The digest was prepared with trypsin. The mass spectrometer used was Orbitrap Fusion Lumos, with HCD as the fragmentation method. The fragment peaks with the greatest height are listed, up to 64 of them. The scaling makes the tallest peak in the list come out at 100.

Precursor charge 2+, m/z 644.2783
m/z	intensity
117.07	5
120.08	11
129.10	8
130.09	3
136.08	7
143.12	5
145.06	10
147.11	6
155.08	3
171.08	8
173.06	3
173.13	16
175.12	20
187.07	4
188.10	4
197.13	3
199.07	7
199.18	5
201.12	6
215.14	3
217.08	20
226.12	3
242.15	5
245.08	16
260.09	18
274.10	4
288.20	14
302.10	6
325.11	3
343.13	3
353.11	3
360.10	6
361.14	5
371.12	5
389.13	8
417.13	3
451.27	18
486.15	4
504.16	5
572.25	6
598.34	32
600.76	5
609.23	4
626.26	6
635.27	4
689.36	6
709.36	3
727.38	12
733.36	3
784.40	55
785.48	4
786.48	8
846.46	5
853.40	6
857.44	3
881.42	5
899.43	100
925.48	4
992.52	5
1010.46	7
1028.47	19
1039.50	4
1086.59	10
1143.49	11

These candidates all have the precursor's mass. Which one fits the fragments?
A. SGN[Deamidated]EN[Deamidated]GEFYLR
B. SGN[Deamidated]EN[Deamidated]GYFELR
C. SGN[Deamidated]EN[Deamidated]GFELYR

The peptide is SGN[Deamidated]EN[Deamidated]GEFYLR (A). b and y ions matched: 15 for A, 13 for B and 13 for C.

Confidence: 0.99
Ion assignments: a2 117.07, immonium F 120.08, immonium Y 136.08, b2 145.06, GN[Deamidated] internal 173.06, y1 175.12, GE internal 187.07, N[Deamidated]E-CO internal 217.08, N[Deamidated]E internal 245.08, b3 260.09, y2 288.20, GN[Deamidated]E internal 302.10, N[Deamidated]EN[Deamidated] internal 360.10, a4 361.14, b4-H2O 371.12, b4 389.13, GN[Deamidated]EN[Deamidated] internal 417.13, y3 451.27, b5-H2O 486.15, b5 504.16, y9++ 572.25, y4 598.34, y10++ 600.76, prec-H2O++ 635.27, y5-H2O 709.36, y5 727.38, y6 784.40, y7-H2O 881.42, y7 899.43, y8-H2O 1010.46, y8 1028.47, y9 1143.49